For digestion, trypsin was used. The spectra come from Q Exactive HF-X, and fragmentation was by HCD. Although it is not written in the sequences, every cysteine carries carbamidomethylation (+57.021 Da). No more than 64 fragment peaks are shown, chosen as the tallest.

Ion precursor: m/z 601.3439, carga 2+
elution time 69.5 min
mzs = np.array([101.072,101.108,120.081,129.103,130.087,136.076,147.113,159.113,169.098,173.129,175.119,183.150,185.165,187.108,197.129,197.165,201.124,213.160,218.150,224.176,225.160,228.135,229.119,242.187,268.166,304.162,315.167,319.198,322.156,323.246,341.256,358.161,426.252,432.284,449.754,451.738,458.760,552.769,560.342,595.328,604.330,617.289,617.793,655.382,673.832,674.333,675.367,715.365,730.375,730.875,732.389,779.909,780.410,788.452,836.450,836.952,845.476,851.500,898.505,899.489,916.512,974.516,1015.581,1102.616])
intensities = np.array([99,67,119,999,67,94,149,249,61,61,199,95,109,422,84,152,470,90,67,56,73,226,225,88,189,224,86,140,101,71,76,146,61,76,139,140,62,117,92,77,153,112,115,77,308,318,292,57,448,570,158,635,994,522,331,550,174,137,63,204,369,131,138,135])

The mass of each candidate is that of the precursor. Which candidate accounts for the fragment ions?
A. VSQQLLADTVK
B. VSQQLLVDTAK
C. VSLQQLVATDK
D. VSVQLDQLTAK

Answer: D, VSVQLDQLTAK. How many b and y ions does each candidate match? 5 for A, 7 for B, 4 for C and 12 for D.

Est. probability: 0.99
Fragment assignments: 101.072: Imm-Q, 101.108: Imm-K, 129.103: y1-H2O, 130.087: y1-NH3, 147.113: y1, 159.113: a2, 169.098: b2-H2O, 187.108: b2, 201.124: y2-NH3, 218.150: y2, 268.166: b3-H2O, 315.167: int SVQ, 319.198: y3, 432.284: y4, 449.754: y8-H2O^2+, 458.760: y8^2+, 560.342: y5, 675.367: y6, 788.452: y7, 898.505: y8-H2O, 899.489: y8-NH3, 916.512: y8, 1015.581: y9, 1102.616: y10